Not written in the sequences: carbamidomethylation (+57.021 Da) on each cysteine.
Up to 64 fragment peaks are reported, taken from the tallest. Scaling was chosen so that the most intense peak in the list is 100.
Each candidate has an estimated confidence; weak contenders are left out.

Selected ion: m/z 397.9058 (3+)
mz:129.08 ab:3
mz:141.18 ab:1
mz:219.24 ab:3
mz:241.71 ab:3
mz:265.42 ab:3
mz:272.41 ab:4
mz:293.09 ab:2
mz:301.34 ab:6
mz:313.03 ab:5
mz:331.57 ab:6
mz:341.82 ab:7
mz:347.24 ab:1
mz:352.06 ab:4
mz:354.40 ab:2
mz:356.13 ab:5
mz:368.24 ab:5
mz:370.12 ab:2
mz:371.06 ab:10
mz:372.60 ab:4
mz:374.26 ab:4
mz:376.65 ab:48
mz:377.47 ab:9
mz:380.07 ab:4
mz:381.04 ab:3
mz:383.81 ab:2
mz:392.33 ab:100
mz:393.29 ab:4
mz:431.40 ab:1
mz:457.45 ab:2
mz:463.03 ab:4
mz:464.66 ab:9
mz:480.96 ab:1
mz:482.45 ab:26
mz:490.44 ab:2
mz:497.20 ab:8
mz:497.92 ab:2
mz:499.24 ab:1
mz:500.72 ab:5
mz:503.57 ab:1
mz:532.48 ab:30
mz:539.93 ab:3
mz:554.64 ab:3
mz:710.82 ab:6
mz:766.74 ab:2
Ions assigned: 272.41 -> y2; 482.45 -> y4; 766.74 -> y6; 383.81 -> y6²⁺; 497.20 -> y8²⁺; 532.48 -> y9²⁺; 356.13 -> b6²⁺; 464.66 -> y4-H2O; 392.33 -> p-H2O³⁺
Candidate peptides:
- KAIIM(ox)HPLPR - high, 98%
Modified residues: oxidation on M5
Molecular formula: C54H94N16O12S
Precursor mass error: -0.2 ppm
Explained intensity: 53%
Bonds covered: 5 of 9
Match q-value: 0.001
Neutral mass: 1190.696 Da

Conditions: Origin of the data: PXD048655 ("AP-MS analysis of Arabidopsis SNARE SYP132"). The sample comes from Arabidopsis thaliana. The protease used was trypsin. The instrument in this experiment was LTQ Orbitrap Elite; ions were fragmented by CID. Fragment m/z values are accurate only to about 0.5.